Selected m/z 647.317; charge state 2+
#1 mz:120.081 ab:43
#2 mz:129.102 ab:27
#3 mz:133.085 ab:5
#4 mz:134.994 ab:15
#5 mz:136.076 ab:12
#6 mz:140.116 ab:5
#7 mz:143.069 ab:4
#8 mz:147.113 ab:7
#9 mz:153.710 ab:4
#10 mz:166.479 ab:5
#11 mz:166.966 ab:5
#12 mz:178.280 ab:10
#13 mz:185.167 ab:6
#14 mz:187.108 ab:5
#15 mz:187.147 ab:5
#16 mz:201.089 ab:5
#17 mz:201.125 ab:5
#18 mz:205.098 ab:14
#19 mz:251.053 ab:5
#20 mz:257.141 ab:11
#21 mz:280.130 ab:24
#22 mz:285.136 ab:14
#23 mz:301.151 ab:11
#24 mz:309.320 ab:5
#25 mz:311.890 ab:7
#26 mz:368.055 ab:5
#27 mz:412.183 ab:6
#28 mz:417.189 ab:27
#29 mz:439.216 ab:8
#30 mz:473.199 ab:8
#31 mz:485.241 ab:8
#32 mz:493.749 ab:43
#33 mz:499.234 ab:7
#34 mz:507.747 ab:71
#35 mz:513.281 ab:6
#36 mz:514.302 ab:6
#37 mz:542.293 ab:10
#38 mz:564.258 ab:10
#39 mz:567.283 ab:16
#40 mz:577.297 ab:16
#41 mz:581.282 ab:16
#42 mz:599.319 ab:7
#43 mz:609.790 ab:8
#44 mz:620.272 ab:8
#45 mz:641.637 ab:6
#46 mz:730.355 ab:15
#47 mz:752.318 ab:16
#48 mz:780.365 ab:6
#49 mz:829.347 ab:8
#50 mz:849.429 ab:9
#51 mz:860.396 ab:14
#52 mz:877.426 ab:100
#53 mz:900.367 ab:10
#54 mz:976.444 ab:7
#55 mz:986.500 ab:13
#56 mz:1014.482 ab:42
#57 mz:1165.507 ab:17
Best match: KGDQLGMFHFGG
How sure: fairly high
Mods: none | Calculated monoisotopic mass: 1292.5972 Da | Share of listed intensity explained: 65% | Backbone bonds with an ion: 9 of 11 | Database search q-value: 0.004 | Cleavage: one end was not made by the enzyme | Residues whose order the peaks leave open: G2-D3, Q4-L5
Peak assignments: immonium F (120.081), FG internal (205.098), FH-CO internal (257.141), y3 (280.130), FH internal (285.136), b3 (301.151), b4-NH3 (412.183), y4 (417.189), b8 2+ (439.216), GMFH internal (473.199), b9-NH3 2+ (499.234), b9 2+ (507.747), a5 (514.302), b5 (542.293), y5 (564.258), b10 2+ (581.282), b6 (599.319), b11 2+ (609.790), b7 (730.355), y7 (752.318), a8 (849.429), b8-NH3 (860.396), b8 (877.426), y9-NH3 (976.444), b9 (1014.482), y11 (1165.507)

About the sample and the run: The sample: organism: Diploria labyrinthiformis; material: coral nubbin (tissue with skeleton). Protease used: trypsin. Measurements were performed with Orbitrap Fusion Lumos as the instrument.